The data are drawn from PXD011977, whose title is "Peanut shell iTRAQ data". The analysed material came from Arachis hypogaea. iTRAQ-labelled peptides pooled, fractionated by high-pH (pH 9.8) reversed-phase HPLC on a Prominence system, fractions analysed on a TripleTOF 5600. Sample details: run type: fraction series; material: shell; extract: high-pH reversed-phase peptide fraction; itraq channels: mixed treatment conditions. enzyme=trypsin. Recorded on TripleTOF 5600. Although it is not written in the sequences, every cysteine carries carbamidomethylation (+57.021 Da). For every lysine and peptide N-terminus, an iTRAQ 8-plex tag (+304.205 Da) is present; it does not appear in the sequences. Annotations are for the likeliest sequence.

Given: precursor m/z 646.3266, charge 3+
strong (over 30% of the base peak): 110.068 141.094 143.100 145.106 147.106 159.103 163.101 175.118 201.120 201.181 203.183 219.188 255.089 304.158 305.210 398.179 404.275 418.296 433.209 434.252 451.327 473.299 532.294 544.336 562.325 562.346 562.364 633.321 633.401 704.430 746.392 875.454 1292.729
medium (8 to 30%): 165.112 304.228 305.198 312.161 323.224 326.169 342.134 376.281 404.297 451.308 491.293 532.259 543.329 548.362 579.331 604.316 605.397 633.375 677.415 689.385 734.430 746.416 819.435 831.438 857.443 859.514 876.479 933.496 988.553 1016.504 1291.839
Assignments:
- 175.118: y(1) +R
- 304.158: y(2) +E
- 433.209: y(3) +E
- 633.321: y(5) +TV
- 746.416: y(6) +L
- 875.454: y(7) +E
- 404.275: b(1) +V
- 562.346: b(3) +SA
- 633.375: b(4) +A
- 704.430: b(5) +A
- 819.435: b(6) +D
- 933.496: b(7) +N
- 857.443: y(7)-H2O
- 473.299: b(2)-H2O
- 544.336: b(3)-H2O
- 376.281: a(1)
- 305.210: whole tag
Top hit: VSAAADNEELTVEER (confident, 99%)
Chemical formula: C73[13C]7H133N22[15N]O32
Mass error: -5.8 ppm
Intensity explained: 32%
Bonds covered: 12 of 14
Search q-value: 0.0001
Observed mass: 1935.958 Da